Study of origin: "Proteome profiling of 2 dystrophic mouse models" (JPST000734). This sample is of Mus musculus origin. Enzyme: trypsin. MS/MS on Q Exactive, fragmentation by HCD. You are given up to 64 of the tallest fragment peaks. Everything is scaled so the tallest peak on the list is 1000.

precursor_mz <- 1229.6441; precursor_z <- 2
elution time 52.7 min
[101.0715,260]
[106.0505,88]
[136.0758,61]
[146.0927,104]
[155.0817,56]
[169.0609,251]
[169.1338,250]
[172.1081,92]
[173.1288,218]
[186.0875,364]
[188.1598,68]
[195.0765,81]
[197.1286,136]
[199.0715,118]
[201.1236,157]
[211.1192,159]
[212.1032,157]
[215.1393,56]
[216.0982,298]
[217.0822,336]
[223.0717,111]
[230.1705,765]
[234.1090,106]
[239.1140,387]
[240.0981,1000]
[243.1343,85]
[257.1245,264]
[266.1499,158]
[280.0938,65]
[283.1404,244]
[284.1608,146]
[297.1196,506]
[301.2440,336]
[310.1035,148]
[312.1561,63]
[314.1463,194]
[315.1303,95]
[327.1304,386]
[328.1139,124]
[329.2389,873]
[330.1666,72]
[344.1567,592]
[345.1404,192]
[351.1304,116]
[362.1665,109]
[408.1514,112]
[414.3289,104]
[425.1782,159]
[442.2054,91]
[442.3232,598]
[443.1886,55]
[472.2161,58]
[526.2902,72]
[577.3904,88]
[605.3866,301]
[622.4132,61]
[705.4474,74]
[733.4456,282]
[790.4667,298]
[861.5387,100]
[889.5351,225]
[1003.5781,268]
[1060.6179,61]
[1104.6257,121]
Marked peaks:
  101.0715 imm(Q)
  106.0505 y1
  136.0758 imm(Y)
  216.0982 y2-H2O
  217.0822 y2-NH3
  230.1705 intact tag
  234.1090 y2
  266.1499 internal PVS-H2O
  283.1404 internal PGQ
  284.1608 internal PVS
  297.1196 internal EGQ-H2O
  301.2440 a1
  312.1561 internal SLE-H2O
  314.1463 internal GQQ
  315.1303 internal EGQ
  329.2389 b1
  330.1666 internal SLE
  344.1567 y3-H2O
  345.1404 y3-NH3
  362.1665 y3
  414.3289 a2
  442.2054 internal GQQQ
  442.3232 b2
  443.1886 internal EGQQ
  472.2161 y4-H2O
  526.2902 internal PVSLE
  577.3904 a3
  605.3866 b3
  705.4474 a4
  733.4456 b4
  790.4667 b5
  861.5387 a6
  889.5351 b6
  1003.5781 b7
  1104.6257 b8
Proposed peptide: [TMT6plex]-VIYQGVNTPGQPVSLEGQQQS [0.99]
Molecular formula: C104[13C]4H173N28[15N]O36
Theoretical neutral mass: 2457.2703 Da
Error: +1.4 ppm
Bonds covered: 11 of 20
Protein's organism: Mus musculus
Precursor neutral mass: 2457.274 Da
Order taken from the database: P9-Q18